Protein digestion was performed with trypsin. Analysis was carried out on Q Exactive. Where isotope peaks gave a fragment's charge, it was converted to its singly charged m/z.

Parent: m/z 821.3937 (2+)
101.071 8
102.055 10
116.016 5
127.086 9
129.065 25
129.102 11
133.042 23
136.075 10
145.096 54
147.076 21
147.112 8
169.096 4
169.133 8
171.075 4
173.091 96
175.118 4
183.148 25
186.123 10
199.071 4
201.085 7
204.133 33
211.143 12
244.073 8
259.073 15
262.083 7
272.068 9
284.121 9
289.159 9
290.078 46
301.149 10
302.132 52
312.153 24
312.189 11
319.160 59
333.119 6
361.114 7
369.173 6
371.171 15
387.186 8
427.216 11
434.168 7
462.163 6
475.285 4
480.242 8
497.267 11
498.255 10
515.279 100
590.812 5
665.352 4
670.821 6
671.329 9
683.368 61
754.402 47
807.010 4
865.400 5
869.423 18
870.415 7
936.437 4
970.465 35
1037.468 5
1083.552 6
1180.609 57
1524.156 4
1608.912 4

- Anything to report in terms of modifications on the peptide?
  Yes, carbamidomethylation on C4.

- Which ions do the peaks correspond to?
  [(147.11, "y(1) +K"), (204.13, "y(2) +G"), (319.16, "y(3) +D"), (515.28, "y(5) +PV"), (683.37, "y(7) +PA"), (754.40, "y(8) +A"), (869.42, "y(9) +D"), (970.47, "y(10) +T"), (1083.55, "y(11) +L"), (1180.61, "y(12) +P"), (590.81, "y(12)(2+)"), (670.82, "y(13)(2+) +C(+57.02)"), (173.09, "b(2) +TA"), (302.13, "b(3) +E"), (462.16, "b(4) +C(+57.02)"), (129.10, "y(1)-H2O"), (186.12, "y(2)-H2O"), (301.15, "y(3)-H2O"), (497.27, "y(5)-H2O"), (498.26, "y(5)-NH3"), (665.35, "y(7)-H2O"), (284.12, "b(3)-H2O"), (145.10, "a(2)"), (434.17, "a(4)"), (169.10, "AP internal"), (183.15, "PL-CO internal"), (201.09, "AE internal"), (211.14, "PL internal"), (262.08, "EC(+57.02)-CO internal"), (272.07, "EC(+57.02)-H2O internal"), (290.08, "EC(+57.02) internal"), (312.15, "PVD internal"), (312.19, "PLT internal"), (361.11, "AEC(+57.02) internal"), (369.17, "PVDG internal"), (371.17, "C(+57.02)PL internal"), (427.22, "PLTD internal"), (480.24, "PAPVD internal"), (102.06, "immonium E"), (133.04, "immonium C(cam)")]

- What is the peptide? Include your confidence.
  TAEC(+57.02)PLTDAPAPVDGK
Match confidence: firm
Also possible: none